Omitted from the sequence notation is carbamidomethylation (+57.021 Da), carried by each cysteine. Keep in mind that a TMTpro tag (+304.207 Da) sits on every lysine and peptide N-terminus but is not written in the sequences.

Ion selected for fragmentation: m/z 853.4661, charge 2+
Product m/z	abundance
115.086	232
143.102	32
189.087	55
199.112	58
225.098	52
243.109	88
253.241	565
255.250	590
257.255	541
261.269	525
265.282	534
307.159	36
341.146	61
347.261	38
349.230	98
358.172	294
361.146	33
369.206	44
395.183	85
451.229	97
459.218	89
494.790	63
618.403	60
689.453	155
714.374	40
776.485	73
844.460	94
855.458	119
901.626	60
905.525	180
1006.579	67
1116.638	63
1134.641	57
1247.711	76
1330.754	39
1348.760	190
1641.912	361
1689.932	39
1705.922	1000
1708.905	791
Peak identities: 243.11 y2-H2O; 341.15 y3-NH3; 358.17 y3; 459.22 y4; 618.40 b3; 689.45 b4; 776.49 b5; 844.46 precursor-H2O++; 905.53 b6; 1006.58 b7; 1116.64 b8-H2O; 1134.64 b8; 1247.71 b9; 1330.75 b10-H2O; 1348.76 b10; 1705.92 precursor
Candidate peptides:
  ISIASETQLTPQN [99%]
Formula: C67[13C]7H125N17[15N]2O26
Mass error: -2.5 ppm
Intensity explained: 34%
Backbone bonds with an ion: 8 of 12
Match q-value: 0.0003
Peptide ends: one end was not made by the enzyme
Order not fixed by the main ion series: I1-I3, P11-N13

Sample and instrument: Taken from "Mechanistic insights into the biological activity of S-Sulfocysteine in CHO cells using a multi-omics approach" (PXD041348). Species of origin: Cricetulus griseus. Experimental condition: run type: fraction series; strain: CHO-K1 GS; material: cells; extract: tryptic peptides, high pH reversed-phase fraction; fraction: fraction 2. Protein cleavage by trypsin. Mass spectrometer: timsTOF Pro.